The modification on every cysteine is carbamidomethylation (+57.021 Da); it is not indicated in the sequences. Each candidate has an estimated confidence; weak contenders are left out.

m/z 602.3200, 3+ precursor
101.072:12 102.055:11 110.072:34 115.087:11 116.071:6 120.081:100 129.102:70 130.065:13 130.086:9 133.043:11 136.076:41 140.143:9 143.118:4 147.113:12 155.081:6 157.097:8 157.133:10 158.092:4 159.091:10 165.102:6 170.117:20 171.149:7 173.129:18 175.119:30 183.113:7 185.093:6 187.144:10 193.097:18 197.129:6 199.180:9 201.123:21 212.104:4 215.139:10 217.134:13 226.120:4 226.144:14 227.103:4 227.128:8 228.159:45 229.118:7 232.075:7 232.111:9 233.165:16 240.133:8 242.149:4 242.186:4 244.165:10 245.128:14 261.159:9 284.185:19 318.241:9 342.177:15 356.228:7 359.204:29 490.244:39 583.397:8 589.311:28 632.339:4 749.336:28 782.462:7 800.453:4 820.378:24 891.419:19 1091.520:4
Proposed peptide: IKNPFLSLAACVMPSR selected as M+1 - 0.60 / IKN(deam)PFLSLAACVMPSR - 0.30
Either deamidation, or the instrument picked a heavier isotope.
Source protein: Stalled ribosome sensor GCN1 (GCN1, Q92616) | Taxon: Homo sapiens | Precursor neutral mass: 1803.938 Da (M+1 peak)
Annotated peaks (top candidate):
101.072 12 unknown
102.055 11 unknown
110.072 34 unknown
115.087 11 unknown
116.071 6 unknown
120.081 100 imm(F)
129.102 70 unknown
130.065 13 unknown
130.086 9 unknown
133.043 11 imm(C(cam))
136.076 41 unknown
140.143 9 unknown
143.118 4 unknown
147.113 12 unknown
155.081 6 unknown
157.097 8 unknown
157.133 10 unknown
158.092 4 y1-NH3
159.091 10 unknown
165.102 6 unknown
170.117 20 unknown
171.149 7 unknown
173.129 18 unknown
175.119 30 y1
183.113 7 unknown
185.093 6 unknown
187.144 10 unknown
193.097 18 unknown
197.129 6 unknown
199.180 9 unknown
201.123 21 unknown
212.104 4 unknown
215.139 10 unknown
217.134 13 unknown
226.120 4 unknown
226.144 14 unknown
227.103 4 unknown
227.128 8 unknown
228.159 45 unknown
229.118 7 unknown
232.075 7 unknown
232.111 9 unknown
233.165 16 unknown
240.133 8 unknown
242.149 4 unknown
242.186 4 b2
244.165 10 unknown
245.128 14 y2-NH3
261.159 9 unknown
284.185 19 unknown
318.241 9 unknown
342.177 15 y3-NH3
356.228 7 b3
359.204 29 y3
490.244 39 y4
583.397 8 unknown
589.311 28 y5
632.339 4 unknown
749.336 28 y6
782.462 7 b7-H2O
800.453 4 b7
820.378 24 y7
891.419 19 y8
1091.520 4 y10

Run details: Biological source: Homo sapiens. Digested with trypsin. Fragmentation by HCD.